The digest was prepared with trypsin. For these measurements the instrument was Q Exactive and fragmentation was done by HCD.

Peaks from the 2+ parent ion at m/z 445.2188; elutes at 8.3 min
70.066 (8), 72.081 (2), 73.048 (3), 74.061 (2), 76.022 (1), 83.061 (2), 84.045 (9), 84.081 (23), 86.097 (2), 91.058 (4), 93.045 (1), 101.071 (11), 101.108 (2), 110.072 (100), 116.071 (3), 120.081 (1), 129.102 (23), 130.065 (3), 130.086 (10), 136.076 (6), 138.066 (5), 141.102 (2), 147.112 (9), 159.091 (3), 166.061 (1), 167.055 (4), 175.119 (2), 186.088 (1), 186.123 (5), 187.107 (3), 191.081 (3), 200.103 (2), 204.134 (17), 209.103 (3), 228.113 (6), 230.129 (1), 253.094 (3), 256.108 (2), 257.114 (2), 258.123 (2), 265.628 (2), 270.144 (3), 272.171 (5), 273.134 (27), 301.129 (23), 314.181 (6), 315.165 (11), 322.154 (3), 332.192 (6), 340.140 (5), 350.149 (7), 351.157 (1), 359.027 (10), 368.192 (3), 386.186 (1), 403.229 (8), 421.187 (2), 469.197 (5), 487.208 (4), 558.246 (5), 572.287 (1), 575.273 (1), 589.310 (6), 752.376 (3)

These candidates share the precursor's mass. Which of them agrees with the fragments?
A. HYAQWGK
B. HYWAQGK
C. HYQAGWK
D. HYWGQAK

HYWAQGK, choice B. How many b and y ions match? 5 for A, 9 for B, 4 for C and 6 for D.

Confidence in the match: very high, 99%
Ions assigned: imm. Q-NH3 at 84.05, imm. K-NH3 at 84.08, imm. Q at 101.07, imm. K at 101.11, imm. H at 110.07, y1-H2O at 129.10, y1-NH3 at 130.09, imm. Y at 136.08, y1 at 147.11, imm. W at 159.09, int QG at 186.09, y2-H2O at 186.12, y2-NH3 at 187.11, int AQ at 200.10, y2 at 204.13, int WA-CO at 230.13, int WA at 258.12, a2 at 273.13, b2 at 301.13, y3-H2O at 314.18, y3-NH3 at 315.17, int YW-CO at 322.15, y3 at 332.19, int YW at 350.15, y4 at 403.23, int YWA at 421.19, b3-H2O at 469.20, b3 at 487.21, b4 at 558.25, y5-NH3 at 572.29, y5 at 589.31, y6 at 752.38